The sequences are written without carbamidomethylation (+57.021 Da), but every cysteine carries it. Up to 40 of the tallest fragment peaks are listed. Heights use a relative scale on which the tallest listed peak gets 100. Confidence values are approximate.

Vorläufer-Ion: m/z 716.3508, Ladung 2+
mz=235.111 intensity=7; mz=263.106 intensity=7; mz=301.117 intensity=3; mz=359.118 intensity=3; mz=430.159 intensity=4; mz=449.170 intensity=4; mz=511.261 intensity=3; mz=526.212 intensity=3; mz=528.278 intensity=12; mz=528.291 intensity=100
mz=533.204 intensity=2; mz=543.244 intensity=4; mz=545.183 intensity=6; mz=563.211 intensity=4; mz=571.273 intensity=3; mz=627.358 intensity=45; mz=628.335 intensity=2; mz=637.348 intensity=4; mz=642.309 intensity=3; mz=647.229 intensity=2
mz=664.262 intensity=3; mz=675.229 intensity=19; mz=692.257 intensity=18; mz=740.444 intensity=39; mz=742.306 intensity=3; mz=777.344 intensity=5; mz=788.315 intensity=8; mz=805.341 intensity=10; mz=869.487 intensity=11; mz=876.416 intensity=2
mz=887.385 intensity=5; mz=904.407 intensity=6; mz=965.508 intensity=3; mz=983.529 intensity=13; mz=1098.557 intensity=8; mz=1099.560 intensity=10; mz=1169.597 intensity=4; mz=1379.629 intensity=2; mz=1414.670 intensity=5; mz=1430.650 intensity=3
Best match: DFADNELVPNAAR
How sure: very high
Modifications: none
Chemical formula: C61H94N18O22
Theoretical neutral mass: 1430.6790 Da
Mass error: +5.6 ppm
Explained intensity: 86%
Precursor neutral mass: 1430.687 Da
Stretches of unproven order: D1-F2, P9-R13
Annotation:
mz=235.111 intensity=7 ann=a2; mz=263.106 intensity=7 ann=b2; mz=301.117 intensity=3 ann=ADN internal; mz=359.118 intensity=3 ann=DNE internal; mz=430.159 intensity=4 ann=ADNE internal; mz=449.170 intensity=4 ann=b4; mz=511.261 intensity=3 ann=y5-NH3; mz=526.212 intensity=3 ann=none; mz=528.278 intensity=12 ann=none; mz=528.291 intensity=100 ann=y5
mz=533.204 intensity=2 ann=none; mz=543.244 intensity=4 ann=none; mz=545.183 intensity=6 ann=none; mz=563.211 intensity=4 ann=b5; mz=571.273 intensity=3 ann=none; mz=627.358 intensity=45 ann=y6; mz=628.335 intensity=2 ann=none; mz=637.348 intensity=4 ann=none; mz=642.309 intensity=3 ann=none; mz=647.229 intensity=2 ann=none
mz=664.262 intensity=3 ann=a6; mz=675.229 intensity=19 ann=b6-NH3; mz=692.257 intensity=18 ann=b6; mz=740.444 intensity=39 ann=y7; mz=742.306 intensity=3 ann=none; mz=777.344 intensity=5 ann=a7; mz=788.315 intensity=8 ann=b7-NH3; mz=805.341 intensity=10 ann=b7; mz=869.487 intensity=11 ann=y8; mz=876.416 intensity=2 ann=a8
mz=887.385 intensity=5 ann=b8-NH3; mz=904.407 intensity=6 ann=b8; mz=965.508 intensity=3 ann=none; mz=983.529 intensity=13 ann=y9; mz=1098.557 intensity=8 ann=y10; mz=1099.560 intensity=10 ann=y10 M+1; mz=1169.597 intensity=4 ann=y11; mz=1379.629 intensity=2 ann=none; mz=1414.670 intensity=5 ann=none; mz=1430.650 intensity=3 ann=none

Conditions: The digest was prepared with trypsin. For these measurements the instrument was timsTOF Pro.